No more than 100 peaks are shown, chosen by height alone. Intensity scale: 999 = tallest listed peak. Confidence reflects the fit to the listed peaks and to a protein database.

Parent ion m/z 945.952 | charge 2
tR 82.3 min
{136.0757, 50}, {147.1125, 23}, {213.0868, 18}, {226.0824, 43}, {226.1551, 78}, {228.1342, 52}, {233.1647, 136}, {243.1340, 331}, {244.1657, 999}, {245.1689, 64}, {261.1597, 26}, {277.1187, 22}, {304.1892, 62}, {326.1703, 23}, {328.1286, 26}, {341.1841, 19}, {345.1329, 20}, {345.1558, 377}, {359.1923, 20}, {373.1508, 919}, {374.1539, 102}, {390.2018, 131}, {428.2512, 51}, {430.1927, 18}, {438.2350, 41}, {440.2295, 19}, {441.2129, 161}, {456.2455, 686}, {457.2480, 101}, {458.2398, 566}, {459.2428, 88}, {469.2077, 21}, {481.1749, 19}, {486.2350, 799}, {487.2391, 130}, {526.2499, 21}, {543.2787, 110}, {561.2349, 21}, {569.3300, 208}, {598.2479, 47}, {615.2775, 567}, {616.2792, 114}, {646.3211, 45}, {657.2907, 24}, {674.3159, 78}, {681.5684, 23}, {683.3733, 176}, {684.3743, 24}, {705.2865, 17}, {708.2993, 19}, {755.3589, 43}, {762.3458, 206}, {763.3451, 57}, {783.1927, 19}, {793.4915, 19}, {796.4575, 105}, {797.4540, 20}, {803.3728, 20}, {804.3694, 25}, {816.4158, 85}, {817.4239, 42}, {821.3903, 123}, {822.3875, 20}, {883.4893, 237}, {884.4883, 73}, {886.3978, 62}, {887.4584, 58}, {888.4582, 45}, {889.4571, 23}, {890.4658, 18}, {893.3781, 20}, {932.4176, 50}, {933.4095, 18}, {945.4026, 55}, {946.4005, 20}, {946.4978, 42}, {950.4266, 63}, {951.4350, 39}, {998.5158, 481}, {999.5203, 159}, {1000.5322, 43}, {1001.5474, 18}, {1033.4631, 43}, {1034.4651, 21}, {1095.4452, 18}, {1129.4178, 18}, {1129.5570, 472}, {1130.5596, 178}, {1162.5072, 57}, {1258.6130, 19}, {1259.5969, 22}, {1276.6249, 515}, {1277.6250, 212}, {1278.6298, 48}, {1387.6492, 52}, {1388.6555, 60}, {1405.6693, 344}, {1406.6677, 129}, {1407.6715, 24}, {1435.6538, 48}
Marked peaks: 244.17 (y2), 373.15 (b3), 486.24 (b4), 456.25 (y4), 615.28 (b5), 458.24 (a4), 1276.62 (y11), 998.52 (y9), 1129.56 (y10), 345.16 (a3), 1405.67 (y12), 243.13 (int(IE)), 883.49 (y8), 1277.63 (y11 13C), 569.33 (y5), 762.35 (b6), 1130.56 (y10 13C), 683.37 (y6), 999.52 (y9 13C), 233.16 (int(FI-CO)), 390.20 (int(FIE)), 487.24 (b4 13C), 1406.67 (y12 13C), 616.28 (b5 13C), 796.46 (y7), 374.15 (b3 13C), 457.25 (y4 13C), 459.24 (a4 13C), 226.16 (y2-H2O), 884.49 (y8 13C), 245.17 (y2 13C), 1388.66 (y12-H2O 13C), 763.35 (b6 13C), 1387.65 (y12-H2O), 228.13 (int(LN)), 428.25 (int(SLNL)), 1435.65 (b12), 1278.63 (y11 13C2), 598.25 (b5-NH3), 226.08 (b2), 1000.53 (y9 13C2), 438.24 (y4-H2O), 261.16 (int(FI)), 1407.67 (y12 13C2), 684.37 (y6 13C), 326.17 (int(LPD)), 147.11 (y1), 277.12 (int(EF)), 1259.60 (y11-NH3), 469.21 (b4-NH3), 359.19 (y3), 797.45 (y7 13C), 893.38 (b7), 481.17 (int(FMDS)), 1258.61 (y11-H2O), 341.18 (y3-H2O), 1095.45 (b9), 430.19 (int(DSLN)), 213.09 (int(PD))
Assignment: (pyro)-QNFIEFMDSLNLPDPK (confidence 0.99)
Modifications: cyclisation to pyroglutamate on the N-terminus; Theoretical neutral mass: 1889.8870 Da; Intensity explained: 86%; Bond coverage: 14 of 15; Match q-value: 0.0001; Organism: Synechocystis sp.; Observed mass: 1889.889 Da; Order taken from the database: Q1-N2

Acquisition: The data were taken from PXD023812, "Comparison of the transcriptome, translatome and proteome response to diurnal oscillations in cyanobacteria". Organism of origin: Synechocystis sp. PCC 6803 substr. GT-I. Sample details: strain: PCC 6803 substrain GT-I; material: cells; medium: BG-11; setting: turbidostat photobioreactor, artificial day-night light regime, 7% CO2. The digest was prepared with trypsin. MS instrument: Q Exactive HF | fragmentation: HCD.